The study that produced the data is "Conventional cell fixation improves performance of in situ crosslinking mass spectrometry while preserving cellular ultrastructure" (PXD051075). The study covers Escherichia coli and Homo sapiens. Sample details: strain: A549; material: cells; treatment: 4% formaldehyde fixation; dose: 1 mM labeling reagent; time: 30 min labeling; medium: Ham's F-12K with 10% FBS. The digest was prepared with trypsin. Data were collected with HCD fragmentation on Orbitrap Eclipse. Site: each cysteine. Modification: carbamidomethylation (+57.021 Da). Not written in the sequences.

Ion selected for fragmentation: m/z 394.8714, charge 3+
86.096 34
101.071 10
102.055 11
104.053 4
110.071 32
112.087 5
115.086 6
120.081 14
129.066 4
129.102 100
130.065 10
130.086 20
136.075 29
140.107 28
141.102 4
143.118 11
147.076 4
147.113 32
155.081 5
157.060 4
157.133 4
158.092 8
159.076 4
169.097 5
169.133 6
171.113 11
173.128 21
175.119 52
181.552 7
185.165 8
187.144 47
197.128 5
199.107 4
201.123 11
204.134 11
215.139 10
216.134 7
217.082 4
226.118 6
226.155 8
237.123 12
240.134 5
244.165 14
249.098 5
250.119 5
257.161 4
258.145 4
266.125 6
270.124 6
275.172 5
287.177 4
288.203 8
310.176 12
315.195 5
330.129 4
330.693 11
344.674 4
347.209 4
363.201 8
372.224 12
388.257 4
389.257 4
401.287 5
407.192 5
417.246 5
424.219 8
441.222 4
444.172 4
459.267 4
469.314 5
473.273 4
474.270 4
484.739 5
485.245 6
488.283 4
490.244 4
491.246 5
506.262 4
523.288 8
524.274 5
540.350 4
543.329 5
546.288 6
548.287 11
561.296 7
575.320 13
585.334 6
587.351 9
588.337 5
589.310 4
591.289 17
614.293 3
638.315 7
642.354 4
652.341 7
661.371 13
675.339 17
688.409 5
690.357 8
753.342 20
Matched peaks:
86.096 → imm(L/I)
129.102 → y1-18
130.086 → y1-17
136.075 → imm(Y)
147.076 → y2-17^2+
147.113 → y1
187.144 → a2
197.128 → b2-18
215.139 → b2
310.176 → y2
330.129 → DDV internal
407.192 → y3-17
424.219 → y3
441.222 → y7^2+
444.172 → DDVN internal
484.739 → y8^2+
506.262 → y4-17
523.288 → y4
638.315 → y5
753.342 → y6
Best hit: TLSKDDVNYK [0.99]
Mods: none
Molecular formula: C51H83N13O19
Calculated mass: 1181.5928 Da
Matched intensity: 36%
Bonds covered: 8 of 9
Protein: Phosphatidylserine synthase 1 (PTDSS1, P48651)